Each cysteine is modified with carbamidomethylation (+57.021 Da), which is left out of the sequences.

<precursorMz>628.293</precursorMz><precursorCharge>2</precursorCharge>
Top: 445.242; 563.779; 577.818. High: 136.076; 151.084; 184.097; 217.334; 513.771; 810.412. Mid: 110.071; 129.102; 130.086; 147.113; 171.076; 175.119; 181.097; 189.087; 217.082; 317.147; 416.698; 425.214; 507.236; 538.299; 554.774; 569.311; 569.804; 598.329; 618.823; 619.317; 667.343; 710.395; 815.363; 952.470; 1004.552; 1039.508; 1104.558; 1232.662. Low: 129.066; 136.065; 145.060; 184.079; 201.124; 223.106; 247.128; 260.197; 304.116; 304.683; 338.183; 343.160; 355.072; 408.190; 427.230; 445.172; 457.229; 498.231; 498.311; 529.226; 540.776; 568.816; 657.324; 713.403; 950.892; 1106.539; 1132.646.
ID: TDSGK(+100.02)EISYR, 90%
From protein: Sulfide:quinone oxidoreductase, mitochondrial (Sqor, Q9R112)
Residues: 130-139
Species: Mus musculus
Matched peaks:
136.076	imm(Y)
667.343	y(5)
217.082	b(2)
425.214	y(3)
538.299	y(4)
189.087	a(2)
175.119	y(1)
1039.508	y(8)
952.470	y(7)
408.190	y(3)-NH3
304.116	b(3)
338.183	y(2)

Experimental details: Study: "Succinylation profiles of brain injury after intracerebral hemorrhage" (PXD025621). The biological material was derived from Mus musculus. Sample conditions: strain: C57BL/6; material: brain tissue; treatment: sham (saline injection); time: 3 days after surgery; extract: succinyllysine-enriched peptides. The digest was prepared with trypsin. MS instrument: Q Exactive HF | fragmentation: HCD.